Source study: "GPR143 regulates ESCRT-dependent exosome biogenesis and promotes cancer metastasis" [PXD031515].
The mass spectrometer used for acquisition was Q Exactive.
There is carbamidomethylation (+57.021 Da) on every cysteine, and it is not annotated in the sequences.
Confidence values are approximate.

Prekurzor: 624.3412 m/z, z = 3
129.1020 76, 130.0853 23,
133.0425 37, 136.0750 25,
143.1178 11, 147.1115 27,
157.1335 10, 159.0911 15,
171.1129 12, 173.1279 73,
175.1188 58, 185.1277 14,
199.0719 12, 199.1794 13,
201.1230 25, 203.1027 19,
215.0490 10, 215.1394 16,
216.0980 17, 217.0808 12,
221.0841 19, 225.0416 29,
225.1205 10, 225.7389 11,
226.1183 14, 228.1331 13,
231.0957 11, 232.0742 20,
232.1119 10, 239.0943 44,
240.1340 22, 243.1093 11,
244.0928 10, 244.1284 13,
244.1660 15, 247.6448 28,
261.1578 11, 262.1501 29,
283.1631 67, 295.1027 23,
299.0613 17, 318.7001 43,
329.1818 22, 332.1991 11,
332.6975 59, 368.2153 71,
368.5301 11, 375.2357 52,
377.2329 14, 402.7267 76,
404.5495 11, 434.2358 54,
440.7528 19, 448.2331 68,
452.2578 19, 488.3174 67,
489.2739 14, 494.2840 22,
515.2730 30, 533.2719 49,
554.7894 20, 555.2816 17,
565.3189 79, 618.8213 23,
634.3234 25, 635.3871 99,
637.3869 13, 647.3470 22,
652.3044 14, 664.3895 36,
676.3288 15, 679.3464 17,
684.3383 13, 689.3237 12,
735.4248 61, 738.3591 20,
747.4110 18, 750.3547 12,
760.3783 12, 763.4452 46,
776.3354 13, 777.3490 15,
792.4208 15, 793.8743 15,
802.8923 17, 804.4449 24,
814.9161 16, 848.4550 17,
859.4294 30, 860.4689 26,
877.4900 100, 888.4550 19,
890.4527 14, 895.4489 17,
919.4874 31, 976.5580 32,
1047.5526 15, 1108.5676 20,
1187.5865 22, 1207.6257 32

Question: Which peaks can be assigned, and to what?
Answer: 175.1188 = y1+ | 262.1501 = y2+ | 375.2357 = y3+ | 488.3174 = y4+ | 635.3871 = y5+ | 763.4452 = y6+ | 877.4900 = y7+ | 976.5580 = y8+ | 1207.6257 = y10+ | 494.2840 = b4+ | 247.6448 = b4++ | 565.3189 = b5+ | 283.1631 = b5++ | 664.3895 = b6+ | 332.6975 = b6++ | 735.4248 = b7+ | 368.2153 = b7++ | 895.4489 = b8+ | 448.2331 = b8++ | 1108.5676 = b10+ | 554.7894 = b10++ | 618.8213 = b11++ | 860.4689 = y7-NH3+ | 143.1178 = internal AV-CO | 171.1129 = internal AV | 173.1279 = internal IS-CO | 201.1230 = internal IS | 232.0742 = internal AC | 243.1093 = internal NQ | 261.1578 = internal FI | 133.0425 = imm(C(cam)) | 555.2816 = b10++ isotope

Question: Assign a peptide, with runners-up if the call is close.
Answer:
1. IRSHAVACVNQFIISR - 99%

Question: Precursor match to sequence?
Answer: Theoretical m/z = 624.3405, thus error = +1.2 ppm.